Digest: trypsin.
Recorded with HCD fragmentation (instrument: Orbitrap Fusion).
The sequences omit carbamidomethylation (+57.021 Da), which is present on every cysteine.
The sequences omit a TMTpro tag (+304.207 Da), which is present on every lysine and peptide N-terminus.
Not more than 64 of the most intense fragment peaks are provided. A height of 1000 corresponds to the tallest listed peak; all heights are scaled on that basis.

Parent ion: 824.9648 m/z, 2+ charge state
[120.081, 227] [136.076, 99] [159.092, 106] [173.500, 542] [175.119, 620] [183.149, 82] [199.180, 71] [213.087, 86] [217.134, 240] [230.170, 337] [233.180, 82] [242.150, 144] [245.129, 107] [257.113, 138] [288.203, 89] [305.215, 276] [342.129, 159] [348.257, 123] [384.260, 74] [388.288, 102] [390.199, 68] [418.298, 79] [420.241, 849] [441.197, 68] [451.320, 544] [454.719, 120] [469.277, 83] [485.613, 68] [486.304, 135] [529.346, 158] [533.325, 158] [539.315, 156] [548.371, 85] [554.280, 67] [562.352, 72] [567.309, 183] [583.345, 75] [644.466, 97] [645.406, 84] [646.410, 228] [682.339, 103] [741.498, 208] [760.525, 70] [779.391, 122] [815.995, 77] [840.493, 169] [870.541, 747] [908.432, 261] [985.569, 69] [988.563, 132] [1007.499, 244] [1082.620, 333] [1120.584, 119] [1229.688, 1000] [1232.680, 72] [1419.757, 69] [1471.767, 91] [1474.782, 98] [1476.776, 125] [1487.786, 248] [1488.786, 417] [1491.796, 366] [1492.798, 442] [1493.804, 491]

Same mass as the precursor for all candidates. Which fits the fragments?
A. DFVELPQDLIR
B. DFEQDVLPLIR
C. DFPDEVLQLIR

Choice C (DFPDEVLQLIR). The number of matched b and y ions is 7 for A, 7 for B and 14 for C.

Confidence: 99%
What each peak is: 120.081 immonium F | 175.119 y_1+ | 213.087 internal PD | 217.134 internal FP-CO | 242.150 internal LQ | 245.129 internal FP | 288.203 y_2+ | 305.215 intact tag | 342.129 internal PDE | 384.260 y_3-NH3+ | 420.241 b_1+ | 441.197 internal PDEV | 529.346 y_4+ | 539.315 a_2+ | 554.280 internal PDEVL | 567.309 b_2+ | 682.339 internal PDEVLQ | 741.498 y_6+ | 779.391 b_4+ | 870.541 y_7+ | 908.432 b_5+ | 985.569 y_8+ | 1007.499 b_6+ | 1082.620 y_9+ | 1120.584 b_7+ | 1229.688 y_10+